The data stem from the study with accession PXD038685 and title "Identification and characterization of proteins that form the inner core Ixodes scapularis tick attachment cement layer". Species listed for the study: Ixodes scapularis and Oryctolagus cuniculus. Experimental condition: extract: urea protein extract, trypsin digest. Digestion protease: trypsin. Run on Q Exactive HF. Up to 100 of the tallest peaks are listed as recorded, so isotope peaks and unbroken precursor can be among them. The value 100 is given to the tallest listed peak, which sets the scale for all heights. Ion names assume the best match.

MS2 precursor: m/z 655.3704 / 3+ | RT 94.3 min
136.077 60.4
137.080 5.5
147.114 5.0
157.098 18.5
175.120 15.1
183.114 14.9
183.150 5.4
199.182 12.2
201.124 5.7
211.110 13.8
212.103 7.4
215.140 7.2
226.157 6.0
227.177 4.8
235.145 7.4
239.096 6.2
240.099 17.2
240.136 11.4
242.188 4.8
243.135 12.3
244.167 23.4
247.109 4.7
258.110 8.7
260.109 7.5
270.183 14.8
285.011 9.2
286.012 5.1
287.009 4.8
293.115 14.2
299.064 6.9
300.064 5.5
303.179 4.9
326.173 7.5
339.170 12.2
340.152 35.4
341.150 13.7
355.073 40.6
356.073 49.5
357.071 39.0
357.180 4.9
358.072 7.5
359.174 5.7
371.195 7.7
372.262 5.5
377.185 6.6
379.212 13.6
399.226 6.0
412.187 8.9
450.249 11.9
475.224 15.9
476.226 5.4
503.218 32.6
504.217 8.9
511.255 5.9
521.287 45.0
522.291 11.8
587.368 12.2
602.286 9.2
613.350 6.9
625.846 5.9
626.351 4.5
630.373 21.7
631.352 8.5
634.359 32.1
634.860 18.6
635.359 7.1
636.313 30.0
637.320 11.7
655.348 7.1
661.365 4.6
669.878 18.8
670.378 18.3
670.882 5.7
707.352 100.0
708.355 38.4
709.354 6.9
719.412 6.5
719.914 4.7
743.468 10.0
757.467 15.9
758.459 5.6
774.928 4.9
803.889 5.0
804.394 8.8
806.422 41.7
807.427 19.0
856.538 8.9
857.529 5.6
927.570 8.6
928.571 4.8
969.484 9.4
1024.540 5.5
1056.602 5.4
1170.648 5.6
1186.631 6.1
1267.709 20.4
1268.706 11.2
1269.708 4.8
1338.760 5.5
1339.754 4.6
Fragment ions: 147.114 = y(1); 244.167 = y(2); 372.262 = y(3); 757.467 = y(7); 856.538 = y(8); 927.570 = y(9); 1056.602 = y(10); 1170.648 = y(11); 1267.709 = y(12); 634.359 = y(12)^2; 1338.760 = y(13); 669.878 = y(13)^2; 719.412 = y(14)^2; 157.098 = b(1); 270.183 = b(2); 399.226 = b(3); 226.157 = y(2)-H2O; 625.846 = y(12)-NH3^2; 661.365 = y(13)-NH3^2; 774.928 = y(15)-NH3^2; 242.188 = a(2); 626.351 = y(12)-NH3^2 isotope; 634.860 = y(12)^2 isotope; 635.359 = y(12)^2 2nd isotope; 670.378 = y(13)^2 isotope; 670.882 = y(13)^2 2nd isotope; 719.914 = y(14)^2 isotope; 928.571 = y(9) isotope; 1268.706 = y(12) isotope; 1269.708 = y(12) 2nd isotope; 1339.754 = y(13) isotope
Possible identities:
  (carb)-LIEQVAPNEAVANSLKPK, strong, 85%
Formula: C86H146N24O28
Precursor mass error: +7.9 ppm
Intensity explained: 23%
Bond coverage: 14 of 17
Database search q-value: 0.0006
Neutral mass: 1963.089 Da
Order not shown by the fragments: A12-L15